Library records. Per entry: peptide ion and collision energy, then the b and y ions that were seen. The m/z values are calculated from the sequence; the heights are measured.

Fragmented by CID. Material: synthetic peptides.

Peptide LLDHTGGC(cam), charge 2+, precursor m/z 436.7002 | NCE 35
179.05 Th / 19 y1
227.18 Th / 24 b2
236.07 Th / 5 y2
293.09 Th / 4 y3
342.20 Th / 3 b3
380.16 Th / 3 y7^2+
394.14 Th / 8 y4
479.26 Th / 5 b4
531.20 Th / 4 y5
580.31 Th / 6 b5
637.33 Th / 6 b6
646.22 Th / 100 y6
694.35 Th / 27 b7
759.31 Th / 15 y7

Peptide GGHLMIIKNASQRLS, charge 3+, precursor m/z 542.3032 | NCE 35
252.11 Th / 34 b3
295.67 Th / 4 y5^2+
365.19 Th / 28 b4
375.24 Th / 9 y3
388.21 Th / 9 y7^2+
425.75 Th / 15 b8^2+
452.25 Th / 45 y8^2+
482.77 Th / 13 b9^2+
496.23 Th / 32 b5
503.29 Th / 51 y4
508.80 Th / 26 y9^2+
518.29 Th / 23 b10^2+
561.81 Th / 4 b11^2+
565.34 Th / 38 y10^2+
590.33 Th / 70 y5
609.32 Th / 57 b6
625.84 Th / 15 b12^2+
630.86 Th / 100 y11^2+
661.36 Th / 55 y6
687.40 Th / 87 y12^2+
703.89 Th / 4 b13^2+
722.40 Th / 85 b7
755.93 Th / 9 y13^2+
760.43 Th / 13 b14^2+
775.41 Th / 87 y7
784.44 Th / 4 y14^2+
850.50 Th / 13 b8
903.50 Th / 11 y8
1016.58 Th / 2 y9

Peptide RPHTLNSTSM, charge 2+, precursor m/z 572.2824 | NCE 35
237.09 Th / 17 y2
254.16 Th / 100 b2
303.18 Th / 1 b5^2+
338.14 Th / 3 y3
360.20 Th / 7 b6^2+
391.22 Th / 5 b3
403.72 Th / 4 b7^2+
425.17 Th / 3 y4
445.71 Th / 22 y8^2+
454.24 Th / 7 b8^2+
492.27 Th / 4 b4
497.76 Th / 24 b9^2+
539.21 Th / 51 y5
605.35 Th / 11 b5
652.30 Th / 3 y6
719.39 Th / 14 b6
753.34 Th / 4 y7
806.43 Th / 8 b7
890.40 Th / 87 y8
907.47 Th / 21 b8
994.51 Th / 5 b9

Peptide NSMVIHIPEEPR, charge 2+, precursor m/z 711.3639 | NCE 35
272.17 Th / 21 y2
333.12 Th / 17 b3
401.21 Th / 6 y3
432.19 Th / 12 b4
439.23 Th / 5 y7^2+
446.74 Th / 3 b8^2+
495.77 Th / 4 y8^2+
530.26 Th / 2 y4
545.28 Th / 8 b5
575.78 Th / 10 b10^2+
610.83 Th / 10 y10^2+
627.31 Th / 100 y5
654.34 Th / 9 y11^2+
682.33 Th / 32 b6
740.39 Th / 29 y6
795.42 Th / 69 b7
877.45 Th / 50 y7
990.54 Th / 30 y8
1021.51 Th / 6 b9
1089.61 Th / 11 y9
1150.56 Th / 26 b10

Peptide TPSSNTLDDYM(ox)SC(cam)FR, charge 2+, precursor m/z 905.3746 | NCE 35
286.14 Th / 2 b3
322.19 Th / 5 y2
373.17 Th / 3 b4
482.22 Th / 10 y3
487.21 Th / 8 b5
569.25 Th / 33 y4
588.26 Th / 6 b6
611.75 Th / 1 y9^2+
662.27 Th / 2 y10^2+
701.35 Th / 6 b7
716.29 Th / 25 y5
719.29 Th / 2 y11^2+
762.81 Th / 3 y12^2+
806.32 Th / 9 y13^2+
816.37 Th / 30 b8
854.85 Th / 20 y14^2+
879.35 Th / 59 y6
931.40 Th / 28 b9
994.38 Th / 58 y7
1094.46 Th / 4 b10
1109.40 Th / 100 y8
1222.49 Th / 51 y9
1241.50 Th / 5 b11
1323.53 Th / 30 y10
1328.53 Th / 1 b12
1437.58 Th / 15 y11
1488.56 Th / 2 b13
1524.61 Th / 14 y12
1611.64 Th / 11 y13
1635.63 Th / 2 b14

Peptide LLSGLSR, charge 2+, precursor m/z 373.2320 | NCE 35
227.18 Th / 44 b2
262.15 Th / 2 y2
314.21 Th / 3 b3
432.26 Th / 5 y4
484.31 Th / 1 b5
519.29 Th / 100 y5
632.37 Th / 2 y6

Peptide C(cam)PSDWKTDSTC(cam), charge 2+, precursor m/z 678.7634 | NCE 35
258.09 Th / 13 b2
280.10 Th / 26 y2
345.12 Th / 28 b3
367.13 Th / 11 y3
387.67 Th / 11 b6^2+
438.19 Th / 5 b7^2+
449.19 Th / 4 y7^2+
460.15 Th / 47 b4
482.16 Th / 4 y4
495.70 Th / 7 b8^2+
506.71 Th / 4 y8^2+
539.22 Th / 4 b9^2+
550.22 Th / 12 y9^2+
583.20 Th / 29 y5
589.74 Th / 54 b10^2+
598.75 Th / 29 y10^2+
646.23 Th / 100 b5
711.30 Th / 74 y6
774.32 Th / 13 b6
875.37 Th / 14 b7
897.38 Th / 89 y7
990.40 Th / 41 b8
1012.40 Th / 34 y8
1077.43 Th / 26 b9
1099.44 Th / 49 y9
1178.48 Th / 62 b10
1196.49 Th / 5 y10

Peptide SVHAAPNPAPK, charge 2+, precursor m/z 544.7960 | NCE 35
244.17 Th / 27 y2
324.17 Th / 16 b3
387.70 Th / 3 b8^2+
395.20 Th / 13 b4
412.26 Th / 4 y4
423.22 Th / 2 b9^2+
451.75 Th / 100 y9^2+
466.24 Th / 22 b5
501.28 Th / 2 y10^2+
526.30 Th / 6 y5
623.35 Th / 29 y6
677.34 Th / 5 b7
694.39 Th / 24 y7
765.43 Th / 30 y8
845.43 Th / 43 b9
902.48 Th / 3 y9

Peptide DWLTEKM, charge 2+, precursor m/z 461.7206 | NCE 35
150.06 Th / 9 y1
278.15 Th / 6 y2
302.11 Th / 65 b2
387.20 Th / 7 b6^2+
404.21 Th / 4 y6^2+
407.20 Th / 10 y3
415.20 Th / 31 b3
508.24 Th / 59 y4
516.25 Th / 7 b4
621.33 Th / 100 y5
645.29 Th / 10 b5
773.38 Th / 17 b6

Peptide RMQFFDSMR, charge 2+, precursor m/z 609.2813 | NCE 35
175.12 Th / 3 y1
288.15 Th / 2 b2
306.16 Th / 1 y2
328.15 Th / 2 y5^2+
393.19 Th / 81 y3
413.19 Th / 1 b6^2+
416.21 Th / 3 b3
456.71 Th / 1 b7^2+
465.71 Th / 2 y7^2+
508.22 Th / 4 y4
522.23 Th / 2 b8^2+
531.23 Th / 3 y8^2+
563.28 Th / 10 b4
655.29 Th / 3 y5
710.34 Th / 6 b5
802.36 Th / 4 y6
825.37 Th / 100 b6
912.40 Th / 9 b7
930.41 Th / 4 y7
1043.44 Th / 13 b8
1061.45 Th / 10 y8

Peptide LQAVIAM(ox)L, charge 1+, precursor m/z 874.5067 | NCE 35
279.14 Th / 4 y2
313.19 Th / 6 b3
350.17 Th / 4 y3
412.26 Th / 11 b4
463.26 Th / 24 y4
525.34 Th / 32 b5
562.33 Th / 12 y5
596.38 Th / 38 b6
633.36 Th / 22 y6
743.41 Th / 100 b7
761.42 Th / 9 y7

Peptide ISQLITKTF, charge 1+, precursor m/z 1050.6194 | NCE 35
329.18 Th / 10 b3
395.23 Th / 6 y3
442.27 Th / 25 b4
496.28 Th / 13 y4
555.35 Th / 31 b5
609.36 Th / 6 y5
656.40 Th / 17 b6
722.44 Th / 4 y6
784.49 Th / 20 b7
850.50 Th / 4 y7
885.54 Th / 100 b8
937.54 Th / 2 y8